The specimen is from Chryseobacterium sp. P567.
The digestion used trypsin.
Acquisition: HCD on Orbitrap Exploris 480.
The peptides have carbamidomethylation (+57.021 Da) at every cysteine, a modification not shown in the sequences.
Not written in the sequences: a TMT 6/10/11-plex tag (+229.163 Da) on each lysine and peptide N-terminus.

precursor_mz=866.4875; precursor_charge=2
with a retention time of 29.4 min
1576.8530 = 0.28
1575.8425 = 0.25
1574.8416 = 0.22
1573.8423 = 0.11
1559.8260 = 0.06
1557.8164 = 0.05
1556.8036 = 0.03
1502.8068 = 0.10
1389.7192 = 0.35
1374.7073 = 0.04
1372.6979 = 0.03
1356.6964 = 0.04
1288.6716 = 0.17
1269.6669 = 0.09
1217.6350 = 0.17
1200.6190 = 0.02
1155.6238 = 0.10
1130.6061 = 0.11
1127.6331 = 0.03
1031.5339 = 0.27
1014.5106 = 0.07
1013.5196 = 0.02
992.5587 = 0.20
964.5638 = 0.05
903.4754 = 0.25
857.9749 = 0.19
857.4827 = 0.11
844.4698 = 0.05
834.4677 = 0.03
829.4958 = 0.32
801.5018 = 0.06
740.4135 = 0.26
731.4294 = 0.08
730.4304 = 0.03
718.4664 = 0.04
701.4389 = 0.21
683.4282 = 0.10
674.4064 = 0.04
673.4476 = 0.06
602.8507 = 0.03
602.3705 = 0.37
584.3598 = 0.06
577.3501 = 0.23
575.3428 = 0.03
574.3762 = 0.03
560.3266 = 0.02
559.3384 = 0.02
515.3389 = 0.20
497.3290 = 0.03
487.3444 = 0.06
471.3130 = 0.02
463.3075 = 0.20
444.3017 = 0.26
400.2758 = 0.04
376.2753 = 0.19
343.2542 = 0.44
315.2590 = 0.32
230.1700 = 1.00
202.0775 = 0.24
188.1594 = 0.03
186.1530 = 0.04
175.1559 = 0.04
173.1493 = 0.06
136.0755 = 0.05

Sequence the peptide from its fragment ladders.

The uncharged mass of the precursor at m/z 866.4875 (2+) is 1730.960 Da.

y series, C-terminal end first, starting from the mass of water plus a proton (19.018):
y1 376.2753: +357.2575 = K(+229.16)
y2 463.3075: +87.0322 = S
y3 577.3501: +114.0426 = N
y4 740.4135: +163.0634 = Y
y5 903.4754: +163.0619 = Y
y6 1031.5339: +128.0585 = Q
y7 1130.6061: +99.0722 = V
y8 1217.6350: +87.0289 = S
y9 1288.6716: +71.0366 = A
y10 1389.7192: +101.0476 = T
Step from the last y ion to MH+: 342.25 = L/I with the terminal +229.16

Reading the b ions from the N-terminus, with a proton (1.007) as the start:
b1 343.2542: +342.2469 = L/I with the terminal +229.16
b2 444.3017: +101.0475 = T
b3 515.3389: +71.0372 = A
b4 602.3705: +87.0316 = S
b5 701.4389: +99.0684 = V
b6 829.4958: +128.0569 = Q
b7 992.5587: +163.0629 = Y
b8 1155.6238: +163.0651 = Y
b9 1269.6669: +114.0431 = N
b10 1356.6964: +87.0295 = S
Subtracting water and the last b ion from MH+: 357.26 = K(+229.16)

Record: peptide ITASVQYYNSK, matched; mass 1730.961 Da, calculated. Note that the steps do not separate L from I.

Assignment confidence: firm
Marked peaks:
136.0755 imm Y
230.1700 whole tag
315.2590 a1
343.2542 b1
376.2753 y1
444.3017 b2
463.3075 y2
487.3444 a3
497.3290 b3-H2O
515.3389 b3
559.3384 y3-H2O
560.3266 y3-NH3
574.3762 a4
577.3501 y3
584.3598 b4-H2O
602.3705 b4
673.4476 a5
683.4282 b5-H2O
701.4389 b5
740.4135 y4
801.5018 a6
829.4958 b6
857.4827 precursor-H2O^2+
857.9749 precursor-NH3^2+
903.4754 y5
964.5638 a7
992.5587 b7
1013.5196 y6-H2O
1014.5106 y6-NH3
1031.5339 y6
1127.6331 a8
1130.6061 y7
1155.6238 b8
1200.6190 y8-NH3
1217.6350 y8
1269.6669 b9
1288.6716 y9
1356.6964 b10
1372.6979 y10-NH3
1389.7192 y10